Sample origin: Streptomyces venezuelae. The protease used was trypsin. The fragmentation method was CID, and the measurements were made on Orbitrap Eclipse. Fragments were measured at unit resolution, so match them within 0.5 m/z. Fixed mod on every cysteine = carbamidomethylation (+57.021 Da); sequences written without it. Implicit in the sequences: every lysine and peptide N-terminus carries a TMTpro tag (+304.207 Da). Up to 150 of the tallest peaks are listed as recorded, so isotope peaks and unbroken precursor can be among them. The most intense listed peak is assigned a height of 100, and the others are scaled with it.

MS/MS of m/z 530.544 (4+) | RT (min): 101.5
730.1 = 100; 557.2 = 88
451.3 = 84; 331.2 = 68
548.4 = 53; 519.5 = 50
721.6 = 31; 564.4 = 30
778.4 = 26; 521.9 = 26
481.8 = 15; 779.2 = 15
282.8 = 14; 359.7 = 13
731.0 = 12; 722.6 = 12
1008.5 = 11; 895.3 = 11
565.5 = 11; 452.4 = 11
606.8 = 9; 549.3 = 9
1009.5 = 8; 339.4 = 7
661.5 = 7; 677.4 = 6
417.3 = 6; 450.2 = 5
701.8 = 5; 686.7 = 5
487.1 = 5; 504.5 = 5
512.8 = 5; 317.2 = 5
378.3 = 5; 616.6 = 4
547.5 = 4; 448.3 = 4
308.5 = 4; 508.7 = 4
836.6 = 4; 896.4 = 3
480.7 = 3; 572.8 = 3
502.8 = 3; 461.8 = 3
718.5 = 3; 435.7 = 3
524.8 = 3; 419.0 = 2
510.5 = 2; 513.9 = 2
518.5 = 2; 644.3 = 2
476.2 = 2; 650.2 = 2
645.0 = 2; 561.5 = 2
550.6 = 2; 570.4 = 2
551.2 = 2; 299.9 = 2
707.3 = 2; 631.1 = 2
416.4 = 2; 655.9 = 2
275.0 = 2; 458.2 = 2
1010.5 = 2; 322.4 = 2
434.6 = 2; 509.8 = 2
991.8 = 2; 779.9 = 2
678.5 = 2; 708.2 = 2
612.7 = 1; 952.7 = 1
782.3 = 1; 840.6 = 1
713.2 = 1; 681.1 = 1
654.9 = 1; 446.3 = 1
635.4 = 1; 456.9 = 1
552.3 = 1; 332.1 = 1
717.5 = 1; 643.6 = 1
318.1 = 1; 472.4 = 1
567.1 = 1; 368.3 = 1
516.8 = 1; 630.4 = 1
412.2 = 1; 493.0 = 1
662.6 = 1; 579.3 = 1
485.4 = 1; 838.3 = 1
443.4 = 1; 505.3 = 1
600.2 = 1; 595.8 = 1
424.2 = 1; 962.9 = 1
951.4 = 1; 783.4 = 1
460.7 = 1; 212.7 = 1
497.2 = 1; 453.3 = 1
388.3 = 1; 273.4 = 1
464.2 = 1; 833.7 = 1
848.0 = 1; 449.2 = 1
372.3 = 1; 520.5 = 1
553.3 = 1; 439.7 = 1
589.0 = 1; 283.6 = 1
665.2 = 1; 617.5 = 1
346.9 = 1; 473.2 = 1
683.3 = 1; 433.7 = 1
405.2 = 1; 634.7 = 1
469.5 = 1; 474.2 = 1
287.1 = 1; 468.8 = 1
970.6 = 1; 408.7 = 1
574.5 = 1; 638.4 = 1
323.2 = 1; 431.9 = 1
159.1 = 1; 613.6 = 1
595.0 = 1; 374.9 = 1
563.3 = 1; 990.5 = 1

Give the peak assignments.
{"451.3": "y1", "564.4": "y2", "282.8": "y2^2", "339.4": "y3^2", "448.3": "y5^2", "521.9": "y6^2", "730.1": "y10^2", "548.4": "b2", "661.5": "b3", "331.2": "b3^2", "718.5": "b4", "359.7": "b4^2", "481.8": "b6^2", "778.4": "b11^2", "721.6": "b10^2 or y10-NH3^2", "452.4": "y1 13C", "549.3": "b2 13C", "565.5": "y2 13C", "662.6": "b3 13C"}

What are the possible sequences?
NEIGDEDFFAILK (confident)

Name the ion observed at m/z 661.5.
m/z 661.5 = b3; the first 3 residues (NEI), charge 1+.

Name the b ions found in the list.
b2, b3, b4, b6 and b11.